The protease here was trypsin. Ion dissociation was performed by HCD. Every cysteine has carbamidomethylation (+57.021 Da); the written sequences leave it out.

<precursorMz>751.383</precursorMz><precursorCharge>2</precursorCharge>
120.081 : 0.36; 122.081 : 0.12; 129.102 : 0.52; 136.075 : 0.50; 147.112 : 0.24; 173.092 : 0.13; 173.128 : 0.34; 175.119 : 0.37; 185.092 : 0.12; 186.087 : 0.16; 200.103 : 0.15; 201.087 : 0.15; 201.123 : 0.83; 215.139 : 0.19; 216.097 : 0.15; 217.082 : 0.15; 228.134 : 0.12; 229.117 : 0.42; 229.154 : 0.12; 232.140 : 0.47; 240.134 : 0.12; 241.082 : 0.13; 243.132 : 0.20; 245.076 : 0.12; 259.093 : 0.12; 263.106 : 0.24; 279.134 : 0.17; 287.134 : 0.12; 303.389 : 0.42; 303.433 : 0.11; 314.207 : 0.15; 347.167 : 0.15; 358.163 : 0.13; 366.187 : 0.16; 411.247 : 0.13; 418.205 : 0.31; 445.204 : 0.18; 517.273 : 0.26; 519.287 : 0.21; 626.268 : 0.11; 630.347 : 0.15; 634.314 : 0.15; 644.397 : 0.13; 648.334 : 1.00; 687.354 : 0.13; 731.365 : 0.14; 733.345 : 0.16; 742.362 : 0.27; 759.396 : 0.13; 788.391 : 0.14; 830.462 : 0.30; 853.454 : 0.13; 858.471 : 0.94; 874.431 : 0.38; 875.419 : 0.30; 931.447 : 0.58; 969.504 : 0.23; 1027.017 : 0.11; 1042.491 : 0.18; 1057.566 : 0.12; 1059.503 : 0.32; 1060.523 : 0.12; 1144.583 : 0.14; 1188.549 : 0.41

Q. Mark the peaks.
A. b2 201.12; y9 931.45; y2 232.14; y11 1188.55; y8 874.43; y1 175.12; a2 173.13; y10 1059.50; y4 418.21; y5 517.27; y3 347.17; b3 314.21; DEI internal 358.16; y7 759.40

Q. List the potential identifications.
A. SLIEQGDEIVAN[+0.9840]GR
Estimated probability: 0.99

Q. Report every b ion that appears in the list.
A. b2 and b3.

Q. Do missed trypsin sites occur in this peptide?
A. Count: 0.

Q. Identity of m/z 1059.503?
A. mz=1059.503; ion=y10; description=the last 10 residues (QGDEIVANGR), charge 1+

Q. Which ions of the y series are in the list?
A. y1, y2, y3, y4, y5, y7, y8, y9, y10 and y11.